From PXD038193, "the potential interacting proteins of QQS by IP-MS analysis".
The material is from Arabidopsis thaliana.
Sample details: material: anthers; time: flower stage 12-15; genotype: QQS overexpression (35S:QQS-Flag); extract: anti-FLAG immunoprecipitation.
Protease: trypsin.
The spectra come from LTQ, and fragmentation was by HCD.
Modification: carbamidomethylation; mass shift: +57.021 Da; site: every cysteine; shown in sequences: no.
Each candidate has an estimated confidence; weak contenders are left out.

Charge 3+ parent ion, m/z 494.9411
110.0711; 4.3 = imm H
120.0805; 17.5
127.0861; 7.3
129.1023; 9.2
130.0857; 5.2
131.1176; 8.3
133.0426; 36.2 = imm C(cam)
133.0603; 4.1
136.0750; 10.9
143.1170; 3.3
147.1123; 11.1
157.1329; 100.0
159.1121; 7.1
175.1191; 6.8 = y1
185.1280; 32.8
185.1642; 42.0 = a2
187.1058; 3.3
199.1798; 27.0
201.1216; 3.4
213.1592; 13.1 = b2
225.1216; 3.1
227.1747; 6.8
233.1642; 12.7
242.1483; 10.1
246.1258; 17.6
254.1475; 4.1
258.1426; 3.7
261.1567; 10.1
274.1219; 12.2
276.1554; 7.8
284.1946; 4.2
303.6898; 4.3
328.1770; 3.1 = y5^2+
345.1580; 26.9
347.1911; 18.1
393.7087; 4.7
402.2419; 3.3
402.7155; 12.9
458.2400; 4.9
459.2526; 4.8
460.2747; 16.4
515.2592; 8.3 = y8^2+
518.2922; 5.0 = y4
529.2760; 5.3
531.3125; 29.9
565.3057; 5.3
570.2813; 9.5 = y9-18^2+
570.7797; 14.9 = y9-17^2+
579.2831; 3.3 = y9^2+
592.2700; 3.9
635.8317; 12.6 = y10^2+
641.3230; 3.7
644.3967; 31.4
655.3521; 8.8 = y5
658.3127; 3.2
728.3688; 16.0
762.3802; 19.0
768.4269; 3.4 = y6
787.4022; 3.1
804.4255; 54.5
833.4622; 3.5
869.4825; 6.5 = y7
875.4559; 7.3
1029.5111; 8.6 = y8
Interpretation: LVLQCTLHETIR, confident
Theoretical neutral mass: 1481.8024 Da | Precursor mass error: -0.6 ppm | Explained intensity: 23% | Backbone bonds with an ion: 8 of 11 | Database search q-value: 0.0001 | Precursor neutral mass: 1481.801 Da | Residues the ladder does not order: L1-V2, E9-I11
Probably mixed in: ALCLALAEK (2+, m/z 494.78): y1 147.1123, b2 185.1280, y2 276.1554, b3 345.1580, y3 347.1911, b4 458.2400, y4 460.2747, b5 529.2760, y5 531.3125, y6 644.3967, y7 804.4255